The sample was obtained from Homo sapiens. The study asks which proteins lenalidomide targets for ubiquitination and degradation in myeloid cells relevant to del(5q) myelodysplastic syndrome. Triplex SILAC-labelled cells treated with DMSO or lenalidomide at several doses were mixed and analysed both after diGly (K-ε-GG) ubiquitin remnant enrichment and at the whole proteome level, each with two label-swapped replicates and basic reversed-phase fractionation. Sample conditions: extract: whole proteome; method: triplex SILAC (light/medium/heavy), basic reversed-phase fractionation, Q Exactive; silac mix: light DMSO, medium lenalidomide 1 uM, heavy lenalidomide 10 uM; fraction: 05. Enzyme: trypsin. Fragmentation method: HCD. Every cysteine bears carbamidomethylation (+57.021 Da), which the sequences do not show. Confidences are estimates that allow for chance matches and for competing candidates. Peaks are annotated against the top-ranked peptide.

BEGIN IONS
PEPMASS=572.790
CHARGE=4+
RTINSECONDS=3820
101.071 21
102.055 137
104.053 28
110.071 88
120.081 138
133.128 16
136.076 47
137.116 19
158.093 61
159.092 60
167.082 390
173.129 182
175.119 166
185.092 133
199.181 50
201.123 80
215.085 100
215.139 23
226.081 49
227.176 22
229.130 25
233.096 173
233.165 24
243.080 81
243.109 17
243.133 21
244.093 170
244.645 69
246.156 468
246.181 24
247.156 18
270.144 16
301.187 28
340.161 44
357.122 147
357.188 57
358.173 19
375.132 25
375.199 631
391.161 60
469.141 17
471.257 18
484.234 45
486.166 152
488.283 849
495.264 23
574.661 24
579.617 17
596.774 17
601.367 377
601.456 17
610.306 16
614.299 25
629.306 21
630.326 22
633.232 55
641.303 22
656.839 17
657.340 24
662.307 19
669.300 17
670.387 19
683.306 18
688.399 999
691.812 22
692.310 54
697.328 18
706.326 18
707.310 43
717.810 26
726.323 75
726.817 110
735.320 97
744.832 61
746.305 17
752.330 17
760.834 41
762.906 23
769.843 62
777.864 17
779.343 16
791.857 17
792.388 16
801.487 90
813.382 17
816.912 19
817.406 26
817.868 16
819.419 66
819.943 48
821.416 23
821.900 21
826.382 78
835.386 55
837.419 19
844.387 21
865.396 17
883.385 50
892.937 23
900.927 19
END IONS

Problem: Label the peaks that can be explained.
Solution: 101.07 [immonium Q]; 102.06 [a1]; 104.05 [immonium M]; 110.07 [immonium H]; 120.08 [immonium F]; 158.09 [y1-NH3]; 173.13 [int SL-CO]; 175.12 [y1]; 199.18 [int LL-CO]; 201.12 [int SL]; 215.14 [int LE-CO]; 226.08 [int NE-H2O]; 227.18 [int LL]; 229.13 [y2-NH3]; 233.10 [a2]; 243.08 [b2-H2O]; 243.11 [int QN]; 243.13 [int LE]; 244.09 [int NE]; 244.65 [y4++]; 246.16 [y2]; 301.19 [y5++]; 357.12 [b3-H2O]; 357.19 [y3-H2O]; 358.17 [y3-NH3]; 375.13 [b3]; 375.20 [y3]; 391.16 [int NEF]; 471.26 [y4-NH3]; 486.17 [b4-H2O]; 488.28 [y4]; 601.37 [y5]; 630.33 [y11++]; 633.23 [b5-H2O]; 670.39 [y6-H2O]; 688.40 [y6]; 691.81 [b11-H2O++]; 692.31 [b11-NH3++]; 735.32 [b12-H2O++]; 762.91 [y13++]; 801.49 [y7]; 835.39 [b14-H2O++]; 844.39 [b14++]; 883.39 [b7-H2O]; 900.93 [b15++]

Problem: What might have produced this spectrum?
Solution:
* EMNEFIHKEQNSLSLLEAR | 0.99

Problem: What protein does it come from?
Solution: Arginine/serine-rich protein PNISR (PNISR, Q8TF01), residues 454 to 472.